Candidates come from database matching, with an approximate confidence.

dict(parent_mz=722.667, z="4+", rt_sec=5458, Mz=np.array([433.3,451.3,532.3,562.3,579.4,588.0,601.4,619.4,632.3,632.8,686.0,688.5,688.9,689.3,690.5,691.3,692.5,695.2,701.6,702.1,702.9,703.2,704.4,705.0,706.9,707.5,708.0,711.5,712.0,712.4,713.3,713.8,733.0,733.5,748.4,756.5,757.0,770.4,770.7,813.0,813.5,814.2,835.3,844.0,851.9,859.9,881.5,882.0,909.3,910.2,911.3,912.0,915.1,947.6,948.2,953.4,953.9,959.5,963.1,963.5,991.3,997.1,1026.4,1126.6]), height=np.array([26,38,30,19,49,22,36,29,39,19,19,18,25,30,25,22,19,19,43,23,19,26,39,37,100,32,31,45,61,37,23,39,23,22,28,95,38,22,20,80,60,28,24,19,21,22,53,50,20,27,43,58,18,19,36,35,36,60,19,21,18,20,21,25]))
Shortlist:
  [TMTpro]-IC[Carbamidomethyl]LGNTYHLGLRPGPELIQK[TMTpro]	99%
Mods: a TMTpro tag on the N-terminus, carbamidomethylation on C2 and a TMTpro tag on K20; Formula: C118[13C]14H217N31[15N]4O34S; Taxon: Homo sapiens; Precursor neutral mass: 2886.639 Da; Order not shown by the fragments: I1-G4, N5-T6, G10-R12, P13-E16
Interpreted peaks:
m/z 433.3: y1-18
m/z 451.3: y1
m/z 579.4: y2
m/z 632.3: b8(2+)
m/z 688.9: b9(2+)
m/z 695.2: b16(3+)
m/z 748.4: b4
m/z 756.5: y11(2+)
m/z 813.0: y12(2+)
m/z 851.9: b12(2+)
m/z 881.5: y13(2+)
m/z 963.1: y14(2+)
m/z 963.5: b6
m/z 1126.6: b7

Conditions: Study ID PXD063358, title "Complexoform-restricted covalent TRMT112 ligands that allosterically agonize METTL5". Sample: Homo sapiens. The sample: strain: Ramos; material: cells; extract: streptavidin enrichment of probe-labelled proteins (protein-directed ABPP); method: TMT multiplex, MS3, Orbitrap; multiplexed conditions: DMSO or competitors FWG-1A, FWG-1B, FWG-2A, FWG-2B (50 µM, 3 h) followed by alkyne probes FWG-3A, FWG-3B, FWG-4A, FWG-4B (10 µM, 1 h); fraction: 01. The proteins had been digested by trypsin. Precursor fragmentation: CID. Fragment tolerance: 0.5 m/z.